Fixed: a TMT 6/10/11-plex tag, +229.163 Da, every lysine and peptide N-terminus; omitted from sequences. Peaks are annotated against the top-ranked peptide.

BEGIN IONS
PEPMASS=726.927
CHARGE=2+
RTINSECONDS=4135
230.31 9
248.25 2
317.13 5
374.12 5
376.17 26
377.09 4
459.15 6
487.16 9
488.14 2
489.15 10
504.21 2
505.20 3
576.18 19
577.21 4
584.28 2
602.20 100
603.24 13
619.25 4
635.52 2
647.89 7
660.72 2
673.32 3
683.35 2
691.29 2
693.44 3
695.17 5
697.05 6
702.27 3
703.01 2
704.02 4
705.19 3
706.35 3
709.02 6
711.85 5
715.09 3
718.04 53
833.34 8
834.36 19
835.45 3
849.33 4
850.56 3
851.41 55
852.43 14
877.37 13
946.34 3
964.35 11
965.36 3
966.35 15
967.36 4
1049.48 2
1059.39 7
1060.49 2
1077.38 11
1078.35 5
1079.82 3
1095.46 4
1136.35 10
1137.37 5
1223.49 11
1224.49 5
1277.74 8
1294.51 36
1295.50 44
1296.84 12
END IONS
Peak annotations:
mz,ion
376.17,y1
489.15,y2
576.18,y3
966.35,y7
1136.35,y9
317.13,b1
374.12,b2
487.16,b3
691.29,b5
877.37,b7
964.35,b8
1077.38,b9
673.32,b5-H2O
946.34,b8-H2O
1059.39,b9-H2O
459.15,a3
849.33,a7
1049.48,a9
718.04,precursor-H2O(2+)
377.09,y1 iso1
488.14,b3 iso1
577.21,y3 iso1
965.36,b8 iso1
967.36,y7 iso1
1060.49,b9-H2O iso1
1078.35,b9 iso1
1137.37,y9 iso1
Matches:
#1 SGIGFGESLK (prob. 99%)
Mods: only the fixed ones | Chemical formula: C60[13C]8H111N13[15N]2O19 | Theoretical neutral mass: 1451.8390 Da | Explained intensity: 37% | Bond coverage: 7 of 9 | Measured neutral mass: 1451.839 Da | Order not shown by the fragments: G4-F5, G6-E7

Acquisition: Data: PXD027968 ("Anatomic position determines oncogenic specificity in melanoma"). Sample origin: Homo sapiens. Recorded for this sample: strain: WM3918; material: melanoma cells; genotype: CRKL overexpression; extract: anti-V5 immunoprecipitation; multiplexed groups: V5-tagged CRKL bait (6 replicates) and untagged CRKL control (5 replicates). Digestion of the proteins employed trypsin. These are CID spectra acquired on Orbitrap Fusion Lumos. Fragment m/z values are accurate only to about 0.5.